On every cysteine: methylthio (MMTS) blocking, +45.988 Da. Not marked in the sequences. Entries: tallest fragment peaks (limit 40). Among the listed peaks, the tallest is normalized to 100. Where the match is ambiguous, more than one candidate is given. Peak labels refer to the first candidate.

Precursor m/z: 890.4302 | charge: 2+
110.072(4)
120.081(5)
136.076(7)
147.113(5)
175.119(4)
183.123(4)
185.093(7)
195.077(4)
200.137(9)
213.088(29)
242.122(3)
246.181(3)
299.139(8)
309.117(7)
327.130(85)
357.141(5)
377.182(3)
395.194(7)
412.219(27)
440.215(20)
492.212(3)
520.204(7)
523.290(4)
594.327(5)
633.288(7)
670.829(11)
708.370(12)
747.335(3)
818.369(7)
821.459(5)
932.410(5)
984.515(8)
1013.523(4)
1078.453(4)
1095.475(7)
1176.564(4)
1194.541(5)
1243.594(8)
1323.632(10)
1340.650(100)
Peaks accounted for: 136.076 = imm Y | 147.113 = y1 | 185.093 = a2 | 195.077 = b2-H2O | 213.088 = b2 | 246.181 = y2 | 299.139 = a3 | 309.117 = b3-H2O | 327.130 = b3 | 357.141 = PGSD internal | 377.182 = NYV internal | 412.219 = a4 | 440.215 = b4 | 520.204 = PGSDY internal | 523.290 = y4 | 594.327 = y5 | 633.288 = PGSDYI internal | 670.829 = y12++ | 708.370 = y6 | 821.459 = y7 | 984.515 = y8 | 1243.594 = y11 | 1323.632 = y12-NH3 | 1340.650 = y12
Top candidate: DPNIPGSDYINANYVK
Reliability: 99%
Elemental formula: C79H118N20O27
Share of listed intensity explained: 83%
Bonds covered: 11 of 15

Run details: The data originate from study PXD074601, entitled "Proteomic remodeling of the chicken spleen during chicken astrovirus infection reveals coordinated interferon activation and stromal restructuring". Sample: Gallus gallus. Sample details: strain: specific-pathogen-free White Leghorn; material: spleen; time: 4 days post-infection. The protein sample was treated with trypsin for digestion. Tandem mass spectra were obtained on Q Exactive.